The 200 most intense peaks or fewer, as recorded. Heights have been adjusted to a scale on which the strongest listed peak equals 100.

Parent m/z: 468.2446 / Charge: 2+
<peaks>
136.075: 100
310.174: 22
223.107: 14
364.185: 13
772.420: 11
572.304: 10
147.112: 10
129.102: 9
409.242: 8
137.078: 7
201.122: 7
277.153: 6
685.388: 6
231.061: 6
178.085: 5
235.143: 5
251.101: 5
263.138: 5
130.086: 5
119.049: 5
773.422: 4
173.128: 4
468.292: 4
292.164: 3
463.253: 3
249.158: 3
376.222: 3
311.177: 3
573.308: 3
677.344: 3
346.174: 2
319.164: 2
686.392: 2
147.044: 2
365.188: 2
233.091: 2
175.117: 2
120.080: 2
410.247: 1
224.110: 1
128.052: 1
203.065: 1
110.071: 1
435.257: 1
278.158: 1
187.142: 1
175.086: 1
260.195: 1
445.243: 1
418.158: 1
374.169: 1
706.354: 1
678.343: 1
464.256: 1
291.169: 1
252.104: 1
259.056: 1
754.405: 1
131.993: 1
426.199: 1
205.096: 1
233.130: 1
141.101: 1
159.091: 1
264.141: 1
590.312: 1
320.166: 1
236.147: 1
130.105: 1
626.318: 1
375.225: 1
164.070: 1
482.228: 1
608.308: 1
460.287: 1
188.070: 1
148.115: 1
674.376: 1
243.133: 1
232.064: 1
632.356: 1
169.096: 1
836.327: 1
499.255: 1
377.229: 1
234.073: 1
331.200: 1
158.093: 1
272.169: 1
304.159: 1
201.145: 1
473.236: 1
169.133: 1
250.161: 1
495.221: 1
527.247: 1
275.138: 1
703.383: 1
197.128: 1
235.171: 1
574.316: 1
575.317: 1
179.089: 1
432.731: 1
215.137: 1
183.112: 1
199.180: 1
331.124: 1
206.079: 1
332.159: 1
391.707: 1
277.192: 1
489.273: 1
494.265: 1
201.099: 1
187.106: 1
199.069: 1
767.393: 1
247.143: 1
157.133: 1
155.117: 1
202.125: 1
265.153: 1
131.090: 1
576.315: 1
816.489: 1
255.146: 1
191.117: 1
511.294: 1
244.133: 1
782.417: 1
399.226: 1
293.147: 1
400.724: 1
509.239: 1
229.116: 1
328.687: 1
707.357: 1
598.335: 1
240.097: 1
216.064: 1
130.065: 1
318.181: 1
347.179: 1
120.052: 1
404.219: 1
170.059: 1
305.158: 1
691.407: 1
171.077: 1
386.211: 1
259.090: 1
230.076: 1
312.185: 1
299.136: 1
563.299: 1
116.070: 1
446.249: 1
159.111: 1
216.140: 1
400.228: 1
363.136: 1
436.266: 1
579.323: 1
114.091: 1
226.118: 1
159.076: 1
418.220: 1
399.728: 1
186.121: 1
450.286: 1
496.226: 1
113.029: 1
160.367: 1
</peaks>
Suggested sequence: YSIYVYK (0.99)
PTMs: none
Molecular formula: C47H66N8O12
Share of listed intensity explained: 79%
Bonds covered: 6 of 6
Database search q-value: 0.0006
Observed mass: 934.475 Da
Cleavage: one end was not made by the enzyme
Order taken from the database: none
Labelled peaks:
136.075,imm Y
310.174,y2
223.107,a2
364.185,b3
772.420,y6
572.304,y4
147.112,y1
129.102,y1-H2O
409.242,y3
137.078,imm Y+i
201.122,internal SI
277.153,internal IY
685.388,y5
235.143,internal YV-CO
251.101,b2
263.138,internal YV
130.086,y1-NH3
773.422,y6+i
173.128,internal SI-CO
292.164,y2-H2O
463.253,internal SIYV
249.158,internal IY-CO
376.222,internal IYV
311.177,y2+i
573.308,y4+i
346.174,b3-H2O
686.392,y5+i
365.188,b3+i
233.091,b2-H2O
410.247,y3+i
224.110,a2+i
278.158,internal IY+i
464.256,internal SIYV+i
252.104,b2+i
754.405,y6-H2O
426.199,internal YVY
264.141,internal YV+i
236.147,internal YV-CO+i
130.105,y1-H2O+i
626.318,b5
608.308,b5-H2O
148.115,y1+i
499.255,a4
377.229,internal IYV+i
250.161,internal IY-CO+i
527.247,b4
574.316,y4+2i
183.112,internal SI-H2O
202.125,internal SI+i
131.090,y1-NH3+i
293.147,y2-NH3
509.239,b4-H2O
347.179,b3-H2O+i

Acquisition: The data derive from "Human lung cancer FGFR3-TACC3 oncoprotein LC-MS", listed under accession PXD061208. The material is from Homo sapiens. Sample details: strain: A549; material: cell lysate immunoprecipitate; extract: anti-FLAG immunoprecipitation. Peptides were generated by digestion with trypsin. Spectra were acquired by HCD fragmentation; the instrument was Orbitrap Exploris 480.